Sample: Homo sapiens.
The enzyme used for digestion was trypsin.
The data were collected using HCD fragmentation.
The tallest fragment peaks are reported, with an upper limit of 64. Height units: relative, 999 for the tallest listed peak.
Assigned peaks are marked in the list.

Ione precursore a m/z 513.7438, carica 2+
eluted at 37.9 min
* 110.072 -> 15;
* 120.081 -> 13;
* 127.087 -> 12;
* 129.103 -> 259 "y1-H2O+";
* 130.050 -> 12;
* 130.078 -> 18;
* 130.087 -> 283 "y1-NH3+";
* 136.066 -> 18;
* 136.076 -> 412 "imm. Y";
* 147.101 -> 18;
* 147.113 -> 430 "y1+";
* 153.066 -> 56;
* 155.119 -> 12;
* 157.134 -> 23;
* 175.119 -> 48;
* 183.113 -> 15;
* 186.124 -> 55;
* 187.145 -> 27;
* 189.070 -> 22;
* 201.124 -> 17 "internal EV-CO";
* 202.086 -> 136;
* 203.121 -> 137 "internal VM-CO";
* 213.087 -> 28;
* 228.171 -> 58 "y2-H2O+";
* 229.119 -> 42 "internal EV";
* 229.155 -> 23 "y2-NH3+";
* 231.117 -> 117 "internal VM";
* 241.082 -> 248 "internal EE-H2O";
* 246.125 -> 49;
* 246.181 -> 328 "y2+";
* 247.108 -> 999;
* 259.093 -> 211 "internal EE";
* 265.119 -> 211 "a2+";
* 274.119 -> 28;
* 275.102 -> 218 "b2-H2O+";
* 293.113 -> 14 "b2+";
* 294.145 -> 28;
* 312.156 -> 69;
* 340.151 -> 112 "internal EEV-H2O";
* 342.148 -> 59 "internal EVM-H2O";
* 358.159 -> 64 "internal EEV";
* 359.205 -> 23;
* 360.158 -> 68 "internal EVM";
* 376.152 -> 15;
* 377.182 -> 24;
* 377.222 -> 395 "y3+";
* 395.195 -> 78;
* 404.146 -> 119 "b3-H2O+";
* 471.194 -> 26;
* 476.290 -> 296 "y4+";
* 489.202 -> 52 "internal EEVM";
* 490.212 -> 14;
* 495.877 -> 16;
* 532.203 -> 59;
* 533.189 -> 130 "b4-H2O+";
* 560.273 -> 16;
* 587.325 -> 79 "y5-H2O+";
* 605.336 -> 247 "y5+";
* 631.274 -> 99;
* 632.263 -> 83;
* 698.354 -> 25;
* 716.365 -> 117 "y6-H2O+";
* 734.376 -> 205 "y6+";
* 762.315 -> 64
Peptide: Q[+0.9840]YEEVMVK
Confidence in the match: 98%
Also possible: none in contention
Calculated mass: 1025.4739 Da | Precursor mass error: -0.9 ppm | Share of listed intensity explained: 69%